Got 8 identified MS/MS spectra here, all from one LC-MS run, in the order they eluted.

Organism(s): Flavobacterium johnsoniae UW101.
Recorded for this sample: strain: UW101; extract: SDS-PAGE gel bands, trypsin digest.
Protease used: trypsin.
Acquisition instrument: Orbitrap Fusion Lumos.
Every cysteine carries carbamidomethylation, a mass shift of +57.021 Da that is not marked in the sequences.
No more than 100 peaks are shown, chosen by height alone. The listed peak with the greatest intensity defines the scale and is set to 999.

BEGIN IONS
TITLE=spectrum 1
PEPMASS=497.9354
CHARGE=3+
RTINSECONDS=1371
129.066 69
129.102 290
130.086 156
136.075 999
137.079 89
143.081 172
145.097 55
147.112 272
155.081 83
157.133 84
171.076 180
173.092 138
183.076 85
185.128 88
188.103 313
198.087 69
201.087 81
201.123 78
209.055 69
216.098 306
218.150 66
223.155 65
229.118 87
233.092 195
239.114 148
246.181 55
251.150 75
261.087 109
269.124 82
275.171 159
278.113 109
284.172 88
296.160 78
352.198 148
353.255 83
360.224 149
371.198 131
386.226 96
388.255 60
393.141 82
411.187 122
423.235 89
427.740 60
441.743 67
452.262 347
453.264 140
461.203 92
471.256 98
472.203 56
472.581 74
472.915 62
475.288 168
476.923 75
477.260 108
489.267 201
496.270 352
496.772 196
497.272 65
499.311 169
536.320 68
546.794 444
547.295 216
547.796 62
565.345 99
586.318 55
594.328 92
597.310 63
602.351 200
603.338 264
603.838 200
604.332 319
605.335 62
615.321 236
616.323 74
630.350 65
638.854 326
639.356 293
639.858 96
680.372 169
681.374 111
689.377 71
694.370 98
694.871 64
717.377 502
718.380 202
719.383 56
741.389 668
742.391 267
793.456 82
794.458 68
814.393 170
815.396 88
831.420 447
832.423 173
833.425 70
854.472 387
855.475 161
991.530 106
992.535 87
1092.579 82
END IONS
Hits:
1. NTALTHIHESLGAK, 99%
Mods: none
Bond coverage: 13 of 13
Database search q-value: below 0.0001
Species: Flavobacterium johnsoniae
Order not fixed by the main ion series: none
Interpreted peaks: 147.112 [y1], 218.150 [y2], 275.171 [y3], 388.255 [y4], 475.288 [y5], 604.332 [y6], 741.389 [y7], 371.198 [y7^2+], 854.472 [y8], 427.740 [y8^2+], 991.530 [y9], 496.270 [y9^2+], 1092.579 [y10], 546.794 [y10^2+], 603.338 [y11^2+], 638.854 [y12^2+], 689.377 [y13^2+], 216.098 [b2], 129.102 [y1-H2O], 130.086 [y1-NH3], 201.123 [y2-NH3], 586.318 [y6-H2O], 594.328 [y11-H2O^2+], 680.372 [y13-H2O^2+], 198.087 [b2-H2O], 269.124 [b3-H2O], 188.103 [a2], 129.066 [int(GA)], 145.097 [int(TA-CO)], 155.081 [int(TA-H2O)], 157.133 [int(AL-CO)], 173.092 [int(TA)], 185.128 [int(AL)], 223.155 [int(HI-CO)], 239.114 [int(TH)], 251.150 [int(HI)], 352.198 [int(LTH)], 423.235 [int(ALTH)], 496.772 [y9^2+ iso1], 497.272 [y9^2+ iso2], 547.295 [y10^2+ iso1], 547.796 [y10^2+ iso2], 603.838 [y11^2+ iso1], 605.335 [y6 iso1], 639.356 [y12^2+ iso1], 639.858 [y12^2+ iso2], 742.391 [y7 iso1], 855.475 [y8 iso1], 992.535 [y9 iso1]

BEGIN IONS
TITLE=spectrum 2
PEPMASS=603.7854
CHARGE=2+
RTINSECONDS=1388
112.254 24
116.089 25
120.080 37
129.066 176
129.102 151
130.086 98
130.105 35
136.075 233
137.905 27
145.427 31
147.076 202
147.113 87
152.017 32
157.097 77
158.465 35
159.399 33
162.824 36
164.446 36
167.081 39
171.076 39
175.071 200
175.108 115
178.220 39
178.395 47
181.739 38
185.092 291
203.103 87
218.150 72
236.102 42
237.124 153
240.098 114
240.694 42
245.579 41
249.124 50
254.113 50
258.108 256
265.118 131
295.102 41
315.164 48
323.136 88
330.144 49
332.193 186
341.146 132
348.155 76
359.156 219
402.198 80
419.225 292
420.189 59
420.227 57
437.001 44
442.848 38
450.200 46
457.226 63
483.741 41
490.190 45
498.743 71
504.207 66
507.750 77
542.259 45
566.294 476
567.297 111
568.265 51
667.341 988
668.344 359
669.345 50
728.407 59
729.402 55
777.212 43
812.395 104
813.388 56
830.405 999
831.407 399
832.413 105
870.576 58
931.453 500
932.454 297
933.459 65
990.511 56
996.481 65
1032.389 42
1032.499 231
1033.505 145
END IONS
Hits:
1. SSTTYTFSNAK, 99%
Mods: none
Bond coverage: 9 of 10
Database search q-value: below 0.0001
Species: Flavobacterium johnsoniae
Order not fixed by the main ion series: none
Interpreted peaks: 147.113 [y1], 218.150 [y2], 332.193 [y3], 419.225 [y4], 566.294 [y5], 667.341 [y6], 830.405 [y7], 931.453 [y8], 1032.499 [y9], 175.071 [b2], 129.102 [y1-H2O], 130.086 [y1-NH3], 315.164 [y3-NH3], 402.198 [y4-NH3], 812.395 [y7-H2O], 457.226 [y8-H2O^2+], 507.750 [y9-H2O^2+], 258.108 [b3-H2O], 359.156 [b4-H2O], 147.076 [a2], 175.108 [int(TT-CO)], 185.092 [int(TT-H2O)], 203.103 [int(TT)], 237.124 [int(TY-CO)], 249.124 [int(TF)], 265.118 [int(TY)], 420.189 [int(FSNA)], 450.200 [int(TFSN)], 120.080 [immonium F], 136.075 [immonium Y], 130.105 [y1-H2O iso1], 420.227 [y4 iso1], 567.297 [y5 iso1], 668.344 [y6 iso1], 669.345 [y6 iso2], 831.407 [y7 iso1], 832.413 [y7 iso2], 932.454 [y8 iso1], 933.459 [y8 iso2], 1033.505 [y9 iso1]

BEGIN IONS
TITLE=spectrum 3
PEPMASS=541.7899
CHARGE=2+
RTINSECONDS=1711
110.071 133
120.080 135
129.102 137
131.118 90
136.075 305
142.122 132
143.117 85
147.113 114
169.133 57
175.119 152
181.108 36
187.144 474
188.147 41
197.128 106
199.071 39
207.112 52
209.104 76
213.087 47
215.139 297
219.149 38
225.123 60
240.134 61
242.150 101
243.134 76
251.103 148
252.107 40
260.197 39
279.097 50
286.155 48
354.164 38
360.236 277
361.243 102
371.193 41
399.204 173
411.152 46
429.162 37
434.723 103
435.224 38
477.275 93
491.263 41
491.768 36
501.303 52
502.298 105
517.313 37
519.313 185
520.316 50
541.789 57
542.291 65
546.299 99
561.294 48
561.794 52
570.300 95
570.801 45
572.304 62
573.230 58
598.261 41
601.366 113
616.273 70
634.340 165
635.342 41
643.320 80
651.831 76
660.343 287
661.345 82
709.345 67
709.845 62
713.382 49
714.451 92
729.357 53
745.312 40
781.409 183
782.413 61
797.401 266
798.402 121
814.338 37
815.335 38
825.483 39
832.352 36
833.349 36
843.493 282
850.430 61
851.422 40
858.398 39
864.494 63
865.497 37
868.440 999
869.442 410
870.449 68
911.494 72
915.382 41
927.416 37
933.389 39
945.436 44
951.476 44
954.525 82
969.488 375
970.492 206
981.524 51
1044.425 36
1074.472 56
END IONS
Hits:
1. ITSFDGTTLK, 99%
Mods: none
Bond coverage: 7 of 9
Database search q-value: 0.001
Species: Flavobacterium johnsoniae
Order not fixed by the main ion series: G6-T8
Interpreted peaks: 147.113 [y1], 260.197 [y2], 519.313 [y5], 634.340 [y6], 781.409 [y7], 868.440 [y8], 434.723 [y8^2+], 969.488 [y9], 215.139 [b2], 129.102 [y1-H2O], 501.303 [y5-H2O], 850.430 [y8-H2O], 851.422 [y8-NH3], 951.476 [y9-H2O], 197.128 [b2-H2O], 187.144 [a2], 541.789 [p^2+], 120.080 [immonium F], 188.147 [a2 iso1], 435.224 [y8^2+ iso1], 520.316 [y5 iso1], 542.291 [p^2+ iso1], 635.342 [y6 iso1], 782.413 [y7 iso1], 869.442 [y8 iso1], 870.449 [y8 iso2], 970.492 [y9 iso1]

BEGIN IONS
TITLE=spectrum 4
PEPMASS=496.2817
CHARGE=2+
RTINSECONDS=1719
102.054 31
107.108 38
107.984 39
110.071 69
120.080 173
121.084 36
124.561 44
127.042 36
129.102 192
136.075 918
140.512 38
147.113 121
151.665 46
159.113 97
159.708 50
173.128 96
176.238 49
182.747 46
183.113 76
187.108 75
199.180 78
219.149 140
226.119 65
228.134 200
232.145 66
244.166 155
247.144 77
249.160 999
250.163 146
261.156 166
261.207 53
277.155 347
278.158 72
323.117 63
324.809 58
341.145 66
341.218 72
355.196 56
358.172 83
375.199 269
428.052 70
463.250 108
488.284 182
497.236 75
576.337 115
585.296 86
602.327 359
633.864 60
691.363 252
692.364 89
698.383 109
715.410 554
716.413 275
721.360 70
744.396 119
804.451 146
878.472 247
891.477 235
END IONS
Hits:
1. LYLNINNK, 99%
Mods: none
Bond coverage: 7 of 7
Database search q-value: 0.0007
Species: Flavobacterium johnsoniae
Order not fixed by the main ion series: none
Interpreted peaks: 147.113 [y1], 261.156 [y2], 375.199 [y3], 488.284 [y4], 602.327 [y5], 715.410 [y6], 878.472 [y7], 277.155 [b2], 129.102 [y1-H2O], 358.172 [y3-NH3], 585.296 [y5-NH3], 698.383 [y6-NH3], 249.160 [a2], 228.134 [int(LN)], 341.218 [int(LNI)], 136.075 [immonium Y], 250.163 [a2 iso1], 278.158 [b2 iso1], 716.413 [y6 iso1]

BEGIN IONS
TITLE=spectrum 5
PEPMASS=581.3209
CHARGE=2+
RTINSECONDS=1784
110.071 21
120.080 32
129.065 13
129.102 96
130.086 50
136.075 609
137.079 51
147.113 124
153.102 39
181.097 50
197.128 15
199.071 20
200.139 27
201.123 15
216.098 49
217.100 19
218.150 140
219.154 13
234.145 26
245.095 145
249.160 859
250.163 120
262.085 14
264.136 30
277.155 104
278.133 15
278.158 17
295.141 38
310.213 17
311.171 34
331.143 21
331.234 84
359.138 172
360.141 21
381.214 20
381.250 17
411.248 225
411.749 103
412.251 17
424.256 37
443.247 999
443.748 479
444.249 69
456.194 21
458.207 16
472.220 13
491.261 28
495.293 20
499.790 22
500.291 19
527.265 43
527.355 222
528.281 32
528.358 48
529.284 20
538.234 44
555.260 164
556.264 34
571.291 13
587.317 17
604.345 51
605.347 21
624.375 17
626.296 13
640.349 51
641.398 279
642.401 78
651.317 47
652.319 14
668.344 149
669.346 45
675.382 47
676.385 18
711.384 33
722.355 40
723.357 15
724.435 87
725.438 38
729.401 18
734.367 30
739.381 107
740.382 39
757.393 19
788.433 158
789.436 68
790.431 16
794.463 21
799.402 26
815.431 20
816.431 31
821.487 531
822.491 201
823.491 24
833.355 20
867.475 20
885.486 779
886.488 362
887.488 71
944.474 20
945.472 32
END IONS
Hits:
1. YLPM[+15.9949]NPVLAK, 99%
Mods: oxidation on M4
Bond coverage: 8 of 9
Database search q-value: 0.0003
Species: Flavobacterium johnsoniae
Order not fixed by the main ion series: P6-V7
Interpreted peaks: 147.113 [y1], 218.150 [y2], 331.234 [y3], 527.355 [y5], 641.398 [y6], 788.433 [y7], 885.486 [y8], 443.247 [y8^2+], 499.790 [y9^2+], 277.155 [b2], 129.102 [y1-H2O], 130.086 [y1-NH3], 200.139 [y2-H2O], 201.123 [y2-NH3], 624.375 [y6-NH3], 724.435 [y7-CH4SO], 821.487 [y8-CH4SO], 411.248 [y8-CH4SO^2+], 571.291 [b5-CH4SO], 668.344 [b6-CH4SO], 249.160 [a2], 197.128 [int(PV)], 217.100 [int(PM[+15.9949]-CO)], 245.095 [int(PM[+15.9949])], 262.085 [int(M[+15.9949]N)], 310.213 [int(PVL)], 311.171 [int(NPV)], 359.138 [int(PM[+15.9949]N)], 381.250 [int(PVLA)], 424.256 [int(NPVL)], 456.194 [int(PM[+15.9949]NP)], 458.207 [int(M[+15.9949]NPV)], 472.220 [int(LPM[+15.9949]N)], 555.260 [int(PM[+15.9949]NPV)], 136.075 [immonium Y], 137.079 [immonium Y iso1], 219.154 [y2 iso1], 250.163 [a2 iso1], 278.158 [b2 iso1], 360.141 [int(PM[+15.9949]N) iso1], 411.749 [y8-CH4SO^2+ iso1], 412.251 [y8-CH4SO^2+ iso2], 443.748 [y8^2+ iso1], 444.249 [y8^2+ iso2], 500.291 [y9^2+ iso1], 528.358 [y5 iso1], 556.264 [int(PM[+15.9949]NPV) iso1], 642.401 [y6 iso1], 669.346 [b6-CH4SO iso1], 725.438 [y7-CH4SO iso1], 789.436 [y7 iso1], 822.491 [y8-CH4SO iso1], 823.491 [y8-CH4SO iso2], 886.488 [y8 iso1], 887.488 [y8 iso2]

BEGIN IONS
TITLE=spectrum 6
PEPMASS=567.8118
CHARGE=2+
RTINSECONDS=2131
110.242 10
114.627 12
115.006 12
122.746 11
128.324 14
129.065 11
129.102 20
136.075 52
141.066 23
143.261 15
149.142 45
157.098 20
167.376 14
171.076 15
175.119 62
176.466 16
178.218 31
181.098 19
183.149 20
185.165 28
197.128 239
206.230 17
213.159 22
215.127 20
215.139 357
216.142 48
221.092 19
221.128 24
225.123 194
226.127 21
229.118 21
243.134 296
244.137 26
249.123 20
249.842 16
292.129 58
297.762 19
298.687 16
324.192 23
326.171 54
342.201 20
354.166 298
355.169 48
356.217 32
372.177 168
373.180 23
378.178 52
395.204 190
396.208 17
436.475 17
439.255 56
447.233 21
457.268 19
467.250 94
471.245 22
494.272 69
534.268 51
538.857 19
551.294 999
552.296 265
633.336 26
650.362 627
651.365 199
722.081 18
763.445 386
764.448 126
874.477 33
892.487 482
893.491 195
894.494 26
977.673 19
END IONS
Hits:
1. ELELVGVGYR, 99%
Mods: none
Bond coverage: 7 of 9
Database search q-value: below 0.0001
Species: Flavobacterium johnsoniae
Order not fixed by the main ion series: E1-L2, G8-Y9
Interpreted peaks: 175.119 [y1], 395.204 [y3], 494.272 [y4], 551.294 [y5], 650.362 [y6], 763.445 [y7], 892.487 [y8], 243.134 [b2], 372.177 [b3], 378.178 [y3-NH3], 534.268 [y5-NH3], 633.336 [y6-NH3], 874.477 [y8-H2O], 225.123 [b2-H2O], 354.166 [b3-H2O], 467.250 [b4-H2O], 215.139 [a2], 129.102 [int(VG-CO)], 157.098 [int(VG)], 185.165 [int(LV-CO)], 213.159 [int(LV)], 221.092 [int(GY)], 324.192 [int(ELV-H2O)], 342.201 [int(ELV)], 356.217 [int(LEL)], 136.075 [immonium Y], 216.142 [a2 iso1], 226.127 [b2-H2O iso1], 244.137 [b2 iso1], 355.169 [b3-H2O iso1], 373.180 [b3 iso1], 396.208 [y3 iso1], 552.296 [y5 iso1], 651.365 [y6 iso1], 764.448 [y7 iso1], 893.491 [y8 iso1], 894.494 [y8 iso2]

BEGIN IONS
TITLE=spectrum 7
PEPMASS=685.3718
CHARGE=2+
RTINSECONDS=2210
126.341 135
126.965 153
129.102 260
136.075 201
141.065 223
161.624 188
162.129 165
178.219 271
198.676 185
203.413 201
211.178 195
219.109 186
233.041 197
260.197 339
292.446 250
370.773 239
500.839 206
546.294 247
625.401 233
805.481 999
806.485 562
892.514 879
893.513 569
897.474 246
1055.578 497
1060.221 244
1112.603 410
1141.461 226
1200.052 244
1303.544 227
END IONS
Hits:
1. VGTGYSPTFSLIK, 90%
Mods: none
Bond coverage: 5 of 12
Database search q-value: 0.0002
Species: Flavobacterium johnsoniae
Order not fixed by the main ion series: V1-T3, P7-L11, I12-K13
Interpreted peaks: 260.197 [y2], 805.481 [y7], 892.514 [y8], 1055.578 [y9], 1112.603 [y10], 129.102 [a2], 546.294 [int(PTFSL)], 136.075 [immonium Y], 806.485 [y7 iso1], 893.513 [y8 iso1]

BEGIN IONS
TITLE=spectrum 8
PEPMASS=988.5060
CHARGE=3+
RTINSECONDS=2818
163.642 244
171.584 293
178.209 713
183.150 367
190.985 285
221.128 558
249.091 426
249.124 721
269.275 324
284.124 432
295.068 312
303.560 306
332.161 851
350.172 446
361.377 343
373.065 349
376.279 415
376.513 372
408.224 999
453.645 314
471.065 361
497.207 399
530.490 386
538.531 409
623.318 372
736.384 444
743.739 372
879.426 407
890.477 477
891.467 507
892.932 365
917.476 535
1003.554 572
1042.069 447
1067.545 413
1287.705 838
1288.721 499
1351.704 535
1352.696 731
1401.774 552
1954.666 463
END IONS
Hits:
1. TFTM[+15.9949]IKPDAVANGHIGNILAM[+15.9949]ITNGGFK, 90%
Mods: oxidation on M4 and oxidation on M21
Bond coverage: 7 of 27
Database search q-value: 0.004
Species: Flavobacterium johnsoniae
Order not fixed by the main ion series: T1-F2, I5-I15, G16-I18, L19-I22, T23-N24, G25-K28
Interpreted peaks: 408.224 [y4], 623.318 [y6], 1067.545 [y10], 1351.704 [y13], 249.124 [b2], 350.172 [b3], 497.207 [b4], 890.477 [y9-CH4SO], 1003.554 [y10-CH4SO], 1287.705 [y13-CH4SO], 332.161 [b3-H2O], 221.128 [a2], 284.124 [int(PDA)], 1352.696 [y13 iso1]